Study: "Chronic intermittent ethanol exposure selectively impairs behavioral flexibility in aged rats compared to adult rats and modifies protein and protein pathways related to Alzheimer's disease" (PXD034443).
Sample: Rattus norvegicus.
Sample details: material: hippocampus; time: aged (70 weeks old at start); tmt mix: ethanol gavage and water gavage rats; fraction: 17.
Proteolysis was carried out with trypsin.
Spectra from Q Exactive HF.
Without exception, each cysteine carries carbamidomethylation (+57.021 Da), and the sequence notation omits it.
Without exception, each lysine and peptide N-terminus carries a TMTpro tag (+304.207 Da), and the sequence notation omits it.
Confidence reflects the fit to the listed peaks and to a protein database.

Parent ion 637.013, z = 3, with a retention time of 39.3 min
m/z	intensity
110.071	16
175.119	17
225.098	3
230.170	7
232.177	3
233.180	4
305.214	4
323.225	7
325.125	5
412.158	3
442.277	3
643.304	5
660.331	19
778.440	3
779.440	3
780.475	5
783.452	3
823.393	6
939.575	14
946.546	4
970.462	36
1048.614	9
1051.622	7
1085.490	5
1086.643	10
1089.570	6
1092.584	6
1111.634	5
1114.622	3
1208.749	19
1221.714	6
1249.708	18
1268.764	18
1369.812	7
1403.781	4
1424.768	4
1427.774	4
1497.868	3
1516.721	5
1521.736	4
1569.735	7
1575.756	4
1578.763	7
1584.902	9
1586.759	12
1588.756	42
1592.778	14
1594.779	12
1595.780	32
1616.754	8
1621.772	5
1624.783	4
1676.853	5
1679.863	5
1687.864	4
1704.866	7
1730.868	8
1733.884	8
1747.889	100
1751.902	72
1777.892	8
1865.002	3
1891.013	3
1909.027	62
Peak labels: {"y(1)": 175.119, "y(6)": 660.331, "y(7)": 823.393, "y(8)": 970.462, "y(9)": 1085.490, "b(3)": 939.575, "b(4)": 1086.643, "b(5)": 1249.708, "b(7)": 1403.781, "y(6)-NH3": 643.304, "a(5)": 1221.714, "p": 1909.027, "cleaved tag": 305.214}
Leading candidate: SKDFYPGTTER - secure
Modifications: only the fixed ones
Formula: C73[13C]14H135N17[15N]4O26
Monoisotopic mass: 1908.0238 Da
Intensity explained: 27%
Bond coverage: 6 of 10
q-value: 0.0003
Precursor neutral mass: 1908.017 Da